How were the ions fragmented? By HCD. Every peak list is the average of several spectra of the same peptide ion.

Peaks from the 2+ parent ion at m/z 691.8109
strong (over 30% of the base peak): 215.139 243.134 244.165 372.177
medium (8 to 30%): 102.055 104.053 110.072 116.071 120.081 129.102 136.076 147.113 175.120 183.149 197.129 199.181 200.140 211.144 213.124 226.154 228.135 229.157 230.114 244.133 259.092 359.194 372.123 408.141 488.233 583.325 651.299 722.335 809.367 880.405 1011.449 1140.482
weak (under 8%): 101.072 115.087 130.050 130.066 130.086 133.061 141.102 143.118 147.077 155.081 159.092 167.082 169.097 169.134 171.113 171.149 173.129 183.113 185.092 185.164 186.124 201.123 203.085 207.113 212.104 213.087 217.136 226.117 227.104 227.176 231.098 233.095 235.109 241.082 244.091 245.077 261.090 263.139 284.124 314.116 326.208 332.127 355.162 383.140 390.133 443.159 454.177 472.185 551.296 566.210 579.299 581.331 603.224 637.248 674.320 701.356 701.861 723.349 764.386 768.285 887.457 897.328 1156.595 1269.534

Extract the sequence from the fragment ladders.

The precursor m/z of 691.8109 at charge 2+ translates to a neutral mass of 1381.607 Da.

Reading from the C-terminal end, the y series starts at water plus a proton (19.018):
y1 147.113: +128.095 = K
y2 244.165: +97.052 = P
y3 359.194: +115.029 = D
y4 488.233: +129.039 = E
y5 651.299: +163.066 = Y
y6 722.335: +71.036 = A
y7 809.367: +87.032 = S
y8 880.405: +71.038 = A
y9 1011.449: +131.044 = M
y10 1140.482: +129.033 = E
y11 1269.534: +129.052 = E
Subtract the last y ion from the whole peptide (MH+): 113.08 = L/I

From a start of one proton (1.007), the b ions read from the N-terminal end:
b2 243.134: +242.127 = a gap that may be E + L/I, or K + N (this step gives no order)
b3 372.177: +129.043 = E

Matched to IEEMASAYEDPK, 1381.607 Da calc. The masses do not tell L from I, so that choice is not read from the ladders.

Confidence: 99%
Fragment matches:
y1 147.113
y2 244.165
y3 359.194
y4 488.233
y5 651.299
y6 722.335
y7 809.367
y8 880.405
y9 1011.449
y10 1140.482
y11 1269.534
b2 243.134
b3 372.177
y1-H2O 129.102
y1-NH3 130.086
y2-H2O 226.154
a2 215.139
internal-DP-CO 185.092
internal-MA 203.085
internal-AY-CO 207.113
internal-ASA-H2O 212.104
internal-DP 213.087
internal-ASA 230.114
internal-EE-CO 231.098
internal-EM-CO 233.095
internal-AY 235.109
internal-EE-H2O 241.082
internal-ED 245.077
internal-EE 259.092
internal-EM 261.090
internal-EMA-H2O 314.116
internal-EMA 332.127
internal-EEM-H2O 372.123
internal-EEM 390.133
internal-YED 408.141
imm E 102.055
imm M 104.053
imm Y 136.076
b2 isotope 244.133
y6 isotope 723.349